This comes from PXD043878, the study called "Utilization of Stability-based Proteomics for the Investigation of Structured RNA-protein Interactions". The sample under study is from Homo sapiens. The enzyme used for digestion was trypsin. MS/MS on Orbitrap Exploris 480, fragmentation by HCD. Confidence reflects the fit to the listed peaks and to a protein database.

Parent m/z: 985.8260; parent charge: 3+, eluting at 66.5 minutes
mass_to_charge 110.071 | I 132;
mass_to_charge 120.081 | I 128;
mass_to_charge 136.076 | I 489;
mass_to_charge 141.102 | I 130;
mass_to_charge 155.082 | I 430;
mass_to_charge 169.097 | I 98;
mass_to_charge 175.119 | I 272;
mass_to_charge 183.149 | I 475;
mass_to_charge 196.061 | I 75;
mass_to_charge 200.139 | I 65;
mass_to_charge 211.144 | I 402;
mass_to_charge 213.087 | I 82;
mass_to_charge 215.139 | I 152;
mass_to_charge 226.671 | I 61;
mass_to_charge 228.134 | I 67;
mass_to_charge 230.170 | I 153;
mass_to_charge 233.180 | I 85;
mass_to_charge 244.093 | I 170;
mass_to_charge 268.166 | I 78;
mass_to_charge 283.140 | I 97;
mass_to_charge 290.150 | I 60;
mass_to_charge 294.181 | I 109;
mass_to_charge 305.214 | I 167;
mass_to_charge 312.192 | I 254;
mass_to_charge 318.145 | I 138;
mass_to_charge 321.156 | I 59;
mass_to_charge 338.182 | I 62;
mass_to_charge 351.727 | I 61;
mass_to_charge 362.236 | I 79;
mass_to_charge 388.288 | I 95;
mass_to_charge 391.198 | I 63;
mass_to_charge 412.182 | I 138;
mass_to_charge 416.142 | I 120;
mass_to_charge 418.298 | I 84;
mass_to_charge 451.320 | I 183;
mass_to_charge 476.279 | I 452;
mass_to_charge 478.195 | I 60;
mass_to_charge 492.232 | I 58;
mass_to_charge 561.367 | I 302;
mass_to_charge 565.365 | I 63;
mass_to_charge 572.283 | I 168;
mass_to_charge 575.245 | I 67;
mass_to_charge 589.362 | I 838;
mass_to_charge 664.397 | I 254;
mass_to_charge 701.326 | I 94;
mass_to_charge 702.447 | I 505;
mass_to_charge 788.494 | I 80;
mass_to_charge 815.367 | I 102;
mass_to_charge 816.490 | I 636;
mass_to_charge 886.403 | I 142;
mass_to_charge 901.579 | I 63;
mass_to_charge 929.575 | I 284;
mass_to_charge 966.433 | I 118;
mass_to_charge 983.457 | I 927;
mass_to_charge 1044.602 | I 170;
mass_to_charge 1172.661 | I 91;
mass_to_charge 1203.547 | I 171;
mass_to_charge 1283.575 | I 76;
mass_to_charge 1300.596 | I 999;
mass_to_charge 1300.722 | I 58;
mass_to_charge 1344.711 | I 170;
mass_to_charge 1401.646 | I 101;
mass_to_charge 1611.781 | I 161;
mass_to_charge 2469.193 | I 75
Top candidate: [TMTpro]-GNILNLN[Deamidated]GAGDPLTPGYPANEYAYR - confident
Elemental formula: C126[13C]7H200N32[15N]2O42
Monoisotopic mass: 2954.4735 Da
Precursor error: -5.9 ppm
Backbone bonds with an ion: 19 of 24
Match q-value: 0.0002
Protein: Glutamate carboxypeptidase 2 (FOLH1, Q04609)
Protein positions: 256-280
Order taken from the database: G8-A9, G10-D11, P12-L13, G16-Y17, Y22-A23
Ions assigned: 1300.596 y11, 983.457 y8, 589.362 b3, 816.490 b5, 702.447 b4, 136.076 imm(Y), 183.149 int PL-CO, 476.279 b2, 155.082 int PG, 211.144 int PL, 561.367 a3, 929.575 b6, 175.119 y1, 312.192 int PLT, 1203.547 y10, 244.093 int NE, 1044.602 b7, 1344.711 b11, 572.283 y4, 305.214 whole tag, 1611.781 y14, 215.139 int LT, 886.403 y7, 318.145 int PGY, 412.182 int PANE, 141.102 int PA-CO, 966.433 y8-NH3, 294.181 int PLT-H2O, 815.367 y6, 1401.646 y12, 169.097 int PA, 283.140 int PAN, 701.326 y5, 1172.661 b9, 213.087 int DP, 788.494 a5, 362.236 b1, 1283.575 y11-NH3, 575.245 int PANEY, 228.134 int NI, 200.139 int NI-CO, 901.579 a6, 338.182 y2, 478.195 int ANEY, 321.156 y2-NH3, 492.232 y8++